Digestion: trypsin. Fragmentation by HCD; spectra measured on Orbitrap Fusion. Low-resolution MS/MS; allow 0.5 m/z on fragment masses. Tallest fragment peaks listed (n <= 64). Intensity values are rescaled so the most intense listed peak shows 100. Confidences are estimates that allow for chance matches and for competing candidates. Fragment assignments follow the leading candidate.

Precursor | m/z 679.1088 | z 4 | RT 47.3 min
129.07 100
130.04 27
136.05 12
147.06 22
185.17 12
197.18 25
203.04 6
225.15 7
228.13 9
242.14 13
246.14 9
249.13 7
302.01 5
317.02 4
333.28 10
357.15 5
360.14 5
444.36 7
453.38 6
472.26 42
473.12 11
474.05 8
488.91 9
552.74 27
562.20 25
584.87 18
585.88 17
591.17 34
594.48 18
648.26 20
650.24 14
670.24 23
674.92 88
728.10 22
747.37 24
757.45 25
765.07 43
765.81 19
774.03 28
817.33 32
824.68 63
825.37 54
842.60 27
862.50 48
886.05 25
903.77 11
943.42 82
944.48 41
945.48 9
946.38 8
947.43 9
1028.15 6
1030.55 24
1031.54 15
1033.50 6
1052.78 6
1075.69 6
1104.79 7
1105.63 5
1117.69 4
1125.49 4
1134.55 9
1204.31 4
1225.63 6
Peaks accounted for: y1-H2O = 129.07, y1 = 147.06, b2-NH3 = 225.15, y2-H2O = 228.13, b2 = 242.14, y2 = 246.14, y3 = 333.28, b4 = 444.36, y9++ = 472.26, b15+++ = 562.20, b16+++ = 591.17, y6 = 648.26, b7-NH3 = 670.24, precursor-H2O++++ = 674.92, y7 = 747.37, y21+++ = 757.45, b14-H2O++ = 765.07, b14++ = 774.03, y23+++ = 824.68, b15++ = 842.60, y24+++ = 862.50, b16++ = 886.05, y9 = 943.42, y9 isotope = 944.48, y10 = 1030.55, y10 isotope = 1031.54, b21-H2O++ = 1125.49, b21++ = 1134.55, b23-H2O++ = 1225.63
What it could be: {"KISN[Deamidated]GEGVERVFQTHSPVVDSISVK": "90%"}
Chemical formula: C118H193N33O40 | Calculated mass: 2712.4083 Da | Precursor error: -0.8 ppm | Share of listed intensity explained: 67% | Cleavages seen: 12 of 24